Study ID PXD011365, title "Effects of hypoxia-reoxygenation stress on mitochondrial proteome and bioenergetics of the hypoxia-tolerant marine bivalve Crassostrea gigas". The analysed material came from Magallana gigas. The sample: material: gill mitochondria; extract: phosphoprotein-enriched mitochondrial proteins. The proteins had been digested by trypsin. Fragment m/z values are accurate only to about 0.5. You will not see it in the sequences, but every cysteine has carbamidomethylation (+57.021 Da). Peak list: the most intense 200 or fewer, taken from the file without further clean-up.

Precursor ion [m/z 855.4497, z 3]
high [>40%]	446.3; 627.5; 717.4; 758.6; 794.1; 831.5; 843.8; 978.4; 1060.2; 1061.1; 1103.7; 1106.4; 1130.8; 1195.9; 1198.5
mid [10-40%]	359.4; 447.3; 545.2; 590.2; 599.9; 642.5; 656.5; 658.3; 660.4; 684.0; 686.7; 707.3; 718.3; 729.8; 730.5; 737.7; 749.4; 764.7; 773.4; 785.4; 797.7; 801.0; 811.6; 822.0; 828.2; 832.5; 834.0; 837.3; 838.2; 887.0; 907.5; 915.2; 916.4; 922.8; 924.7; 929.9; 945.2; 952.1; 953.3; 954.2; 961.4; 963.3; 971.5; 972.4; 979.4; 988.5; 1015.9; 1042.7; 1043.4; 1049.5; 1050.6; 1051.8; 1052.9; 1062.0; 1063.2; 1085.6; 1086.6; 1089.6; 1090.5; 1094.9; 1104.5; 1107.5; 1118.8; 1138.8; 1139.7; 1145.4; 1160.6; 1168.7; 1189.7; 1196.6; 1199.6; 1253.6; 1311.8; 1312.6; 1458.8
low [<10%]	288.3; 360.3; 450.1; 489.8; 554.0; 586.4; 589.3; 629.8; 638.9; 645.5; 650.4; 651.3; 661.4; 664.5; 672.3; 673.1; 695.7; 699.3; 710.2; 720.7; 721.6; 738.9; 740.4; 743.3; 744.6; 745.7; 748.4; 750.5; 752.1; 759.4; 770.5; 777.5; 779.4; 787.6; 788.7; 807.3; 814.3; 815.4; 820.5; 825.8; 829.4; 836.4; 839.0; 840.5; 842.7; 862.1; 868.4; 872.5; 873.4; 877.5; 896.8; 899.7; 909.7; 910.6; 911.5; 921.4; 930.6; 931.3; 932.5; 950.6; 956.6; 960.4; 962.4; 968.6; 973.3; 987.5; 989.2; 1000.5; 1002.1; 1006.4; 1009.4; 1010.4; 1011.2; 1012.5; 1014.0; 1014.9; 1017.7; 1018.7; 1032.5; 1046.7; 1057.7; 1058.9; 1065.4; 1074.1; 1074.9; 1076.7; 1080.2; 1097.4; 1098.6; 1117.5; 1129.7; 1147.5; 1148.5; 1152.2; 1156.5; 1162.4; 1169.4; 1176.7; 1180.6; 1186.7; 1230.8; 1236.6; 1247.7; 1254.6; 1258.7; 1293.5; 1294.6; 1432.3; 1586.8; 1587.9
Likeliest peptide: IDTLSQDVVNILFGAFNGDVSALR
Confidence: 0.99
Modified residues: none
Chemical formula: C114H182N30O37
Mass error: -0.4 ppm
Observed mass: 2563.327 Da
Assignments: 288.3 y_2+, 359.4 y_3+ or y_7++, 446.3 y_4+, 447.3 y_4+ isotope, 627.5 y_12++, 656.5 b_12++, 658.3 b_6+, 660.4 y_6+, 684.0 y_13++, 717.4 y_7+, 718.3 y_7+ isotope, 729.8 b_13++, 740.4 y_14++, 758.6 b_14++, 773.4 b_7+, 794.1 b_15++, 797.7 y_15++, 831.5 y_8+, 832.5 y_8+ isotope, 872.5 b_8+, 924.7 b_17++, 953.3 b_18++, 961.4 y_9-NH3+, 962.4 y_9-NH3+ isotope, 971.5 b_9+, 972.4 b_9+ isotope, 978.4 y_9+, 979.4 y_9+ isotope, 1032.5 y_10-NH3+, 1049.5 y_10+, 1060.2 b_20++, 1085.6 b_10+, 1086.6 b_10+ isotope, 1103.7 b_21++, 1106.4 y_11+, 1107.5 y_11+ isotope, 1168.7 y_22++, 1180.6 b_11-H2O+, 1195.9 b_23++, 1198.5 b_11+, 1199.6 b_11+ isotope, 1253.6 y_12+, 1254.6 y_12+ isotope, 1311.8 b_12+, 1312.6 b_12+ isotope, 1458.8 b_13+, 1586.8 b_15+